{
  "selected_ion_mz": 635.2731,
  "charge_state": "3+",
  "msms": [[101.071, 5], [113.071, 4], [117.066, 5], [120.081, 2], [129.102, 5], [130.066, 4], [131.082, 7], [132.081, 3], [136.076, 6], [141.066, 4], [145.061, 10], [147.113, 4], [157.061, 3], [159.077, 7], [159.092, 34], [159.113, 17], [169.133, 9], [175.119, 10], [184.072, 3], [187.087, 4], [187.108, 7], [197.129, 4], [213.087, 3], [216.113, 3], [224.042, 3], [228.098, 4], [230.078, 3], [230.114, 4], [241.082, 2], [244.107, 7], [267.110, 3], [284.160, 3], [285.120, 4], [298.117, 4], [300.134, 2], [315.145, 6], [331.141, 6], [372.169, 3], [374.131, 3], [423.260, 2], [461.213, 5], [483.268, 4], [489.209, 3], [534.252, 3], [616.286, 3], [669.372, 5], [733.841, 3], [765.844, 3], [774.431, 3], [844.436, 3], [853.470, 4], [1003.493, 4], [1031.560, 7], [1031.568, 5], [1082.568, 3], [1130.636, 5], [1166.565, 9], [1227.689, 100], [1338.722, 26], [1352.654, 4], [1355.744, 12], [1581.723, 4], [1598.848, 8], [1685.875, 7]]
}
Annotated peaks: 175.119 -> y1 +R, 534.252 -> y8++, 765.844 -> y11++ +NWY, 145.061 -> b2 +SG, 374.131 -> b4 +ND, 1003.493 -> y8-CH4SO, 1166.565 -> y9-CH4SO, 1581.723 -> y12-CH4SO, 117.066 -> a2, 136.076 -> imm. Y, 159.092 -> imm. W
Top hit: SGNDNWYM(+15.99)LSMEERR
Est. probability: 60%
Other candidates: SGNDNWYMLSM(+15.99)EERR 30%
Observed mass: 1902.797 Da

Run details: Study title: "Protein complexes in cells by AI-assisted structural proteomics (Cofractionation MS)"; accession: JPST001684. Material from Bacillus subtilis subsp. subtilis str. 168 was analysed. B. subtilis 168 cells crosslinked in cell with DSSO or untreated, lysed, native size-exclusion co-fractionation, trypsin digestion, C18 cleanup; label-free LC-MS/MS on Q Exactive HF with Ultimate 3000, 90 min gradient; MaxQuant peak lists. The sample: strain: 168. For digestion, trypsin was used.